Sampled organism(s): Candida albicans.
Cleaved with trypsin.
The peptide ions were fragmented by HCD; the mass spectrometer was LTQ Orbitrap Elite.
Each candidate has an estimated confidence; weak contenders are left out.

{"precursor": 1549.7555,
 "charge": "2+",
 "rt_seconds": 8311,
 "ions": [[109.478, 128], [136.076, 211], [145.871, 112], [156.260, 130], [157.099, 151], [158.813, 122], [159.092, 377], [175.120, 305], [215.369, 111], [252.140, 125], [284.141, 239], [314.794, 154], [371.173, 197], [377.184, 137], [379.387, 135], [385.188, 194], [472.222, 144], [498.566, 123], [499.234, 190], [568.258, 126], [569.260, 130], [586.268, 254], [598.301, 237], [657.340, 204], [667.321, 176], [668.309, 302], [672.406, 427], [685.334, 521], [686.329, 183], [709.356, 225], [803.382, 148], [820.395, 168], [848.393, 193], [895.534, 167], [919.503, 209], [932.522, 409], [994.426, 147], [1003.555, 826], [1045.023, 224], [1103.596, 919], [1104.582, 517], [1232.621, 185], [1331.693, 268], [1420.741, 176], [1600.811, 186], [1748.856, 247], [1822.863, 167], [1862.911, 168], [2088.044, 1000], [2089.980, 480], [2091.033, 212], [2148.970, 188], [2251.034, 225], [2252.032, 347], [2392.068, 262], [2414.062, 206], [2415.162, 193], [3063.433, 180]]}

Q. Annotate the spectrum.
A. 175.120: y(1)+; 672.406: y(6)+; 932.522: y(8)+; 1003.555: y(9)+; 1232.621: y(11)+; 1331.693: y(12)+; 1748.856: y(16)+; 2088.044: y(19)+; 371.173: b(3)+; 472.222: b(4)+; 586.268: b(5)+; 685.334: b(6)+; 848.393: b(7)+; 568.258: b(5)-H2O+; 667.321: b(6)-H2O+; 668.309: b(6)-NH3+; 994.426: b(8)-NH3+; 2148.970: b(19)-H2O+; 157.099: a(2)+; 657.340: a(6)+; 284.141: int(PW); 377.184: int(NVY); 385.188: int(PWT); 499.234: int(PWTN); 598.301: int(PWTNV); 136.076: imm Y; 159.092: imm W

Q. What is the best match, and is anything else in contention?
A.
* SPWTNVYYPELSSQDVNDAPYPSSILR	confident

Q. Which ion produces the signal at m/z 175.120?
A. m/z 175.120 is identified as y(1)+, representing the last residue (R), charge 1+.

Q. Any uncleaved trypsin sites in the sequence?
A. It has none.

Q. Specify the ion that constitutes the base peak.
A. m/z 2088.044 = y(19)+; the last 19 residues (PELSSQDVNDAPYPSSILR), charge 1+.

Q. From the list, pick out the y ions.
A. y1, y6, y8, y9, y11, y12, y16 and y19.